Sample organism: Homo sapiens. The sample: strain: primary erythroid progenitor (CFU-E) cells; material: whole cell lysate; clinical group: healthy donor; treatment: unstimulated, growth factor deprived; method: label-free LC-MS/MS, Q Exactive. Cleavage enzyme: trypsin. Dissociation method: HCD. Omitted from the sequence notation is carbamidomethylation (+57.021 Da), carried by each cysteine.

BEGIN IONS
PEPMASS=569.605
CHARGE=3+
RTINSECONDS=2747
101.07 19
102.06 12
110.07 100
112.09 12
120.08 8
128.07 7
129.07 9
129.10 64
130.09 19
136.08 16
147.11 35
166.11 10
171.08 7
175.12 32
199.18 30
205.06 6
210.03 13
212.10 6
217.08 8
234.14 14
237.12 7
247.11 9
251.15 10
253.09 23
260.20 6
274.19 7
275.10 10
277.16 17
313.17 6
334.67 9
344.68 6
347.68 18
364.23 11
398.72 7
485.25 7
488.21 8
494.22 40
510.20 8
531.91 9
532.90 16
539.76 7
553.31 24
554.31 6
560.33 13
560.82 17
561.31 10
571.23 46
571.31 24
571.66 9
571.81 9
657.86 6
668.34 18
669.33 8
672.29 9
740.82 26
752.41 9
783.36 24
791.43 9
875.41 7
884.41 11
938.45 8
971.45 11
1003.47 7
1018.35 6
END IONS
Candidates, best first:
- LLHDEQSTDDSRYK, 0.99
Modified residues: none
Chemical formula: C71H111N21O28
Calculated mass: 1705.7907 Da
Explained intensity: 53%
Bond coverage: 9 of 13
Protein: Girdin (CCDC88A, Q3V6T2)
Location: 942-955
Species: Homo sapiens
Measured neutral mass: 1705.793 Da
Residues the ladder does not order: D4-Q6, S11-Y13
Labelled peaks: 101.07 is imm Q, 102.06 is imm E, 110.07 is imm H, 112.09 is imm R-17, 129.10 is y1-18, 130.09 is y1-17, 136.08 is imm Y, 147.11 is y1, 199.18 is a2, 277.16 is y4^2, 334.67 is y5^2, 364.23 is b3, 494.22 is y12^3, 510.20 is internal HDEQ, 531.91 is y13^3, 553.31 is y4, 668.34 is y5, 672.29 is y11^2, 740.82 is y12^2, 783.36 is y6, 884.41 is y7, 971.45 is y8